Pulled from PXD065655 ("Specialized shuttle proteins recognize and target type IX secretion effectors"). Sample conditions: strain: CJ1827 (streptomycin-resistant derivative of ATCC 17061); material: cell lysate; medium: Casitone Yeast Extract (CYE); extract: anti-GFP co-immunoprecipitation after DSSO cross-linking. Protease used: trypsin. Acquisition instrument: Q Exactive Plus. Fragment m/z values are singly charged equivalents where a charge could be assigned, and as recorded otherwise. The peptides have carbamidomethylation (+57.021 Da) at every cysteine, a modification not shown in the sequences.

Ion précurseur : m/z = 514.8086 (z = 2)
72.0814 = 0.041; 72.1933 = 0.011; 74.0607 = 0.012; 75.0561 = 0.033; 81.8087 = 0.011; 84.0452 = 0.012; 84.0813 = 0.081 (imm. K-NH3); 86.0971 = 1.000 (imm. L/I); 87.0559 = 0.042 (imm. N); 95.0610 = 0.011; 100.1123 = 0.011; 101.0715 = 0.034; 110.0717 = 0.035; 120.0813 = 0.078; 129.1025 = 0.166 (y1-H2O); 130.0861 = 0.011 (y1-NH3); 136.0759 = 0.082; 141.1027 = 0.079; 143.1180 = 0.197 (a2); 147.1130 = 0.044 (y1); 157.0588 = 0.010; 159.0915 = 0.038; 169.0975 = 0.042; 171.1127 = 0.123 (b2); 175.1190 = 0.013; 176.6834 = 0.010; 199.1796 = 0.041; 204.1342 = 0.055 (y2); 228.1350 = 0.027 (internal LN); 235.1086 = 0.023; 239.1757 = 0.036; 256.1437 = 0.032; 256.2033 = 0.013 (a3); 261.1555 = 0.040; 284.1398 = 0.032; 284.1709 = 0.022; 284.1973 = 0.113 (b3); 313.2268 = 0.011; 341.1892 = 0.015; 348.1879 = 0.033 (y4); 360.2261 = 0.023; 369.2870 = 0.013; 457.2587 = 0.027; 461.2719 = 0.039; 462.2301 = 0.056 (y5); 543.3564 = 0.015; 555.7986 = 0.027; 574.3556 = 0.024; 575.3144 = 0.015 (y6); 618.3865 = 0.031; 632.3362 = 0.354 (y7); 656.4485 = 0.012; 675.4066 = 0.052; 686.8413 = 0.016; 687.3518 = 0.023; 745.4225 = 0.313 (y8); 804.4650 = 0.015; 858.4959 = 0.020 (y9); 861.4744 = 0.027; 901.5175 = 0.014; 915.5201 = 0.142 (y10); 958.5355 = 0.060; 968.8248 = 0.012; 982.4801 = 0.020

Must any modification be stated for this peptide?
No modification to report.

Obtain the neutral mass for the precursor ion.
By the relation M = (m/z − 1.00728) × 2, M is 1027.603 Da.

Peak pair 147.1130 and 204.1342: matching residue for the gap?
The gap equals 57.0212 and corresponds to glycine (G), which has a residue mass of 57.0215.

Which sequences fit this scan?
{"IGILGLNGSGK": 0.99}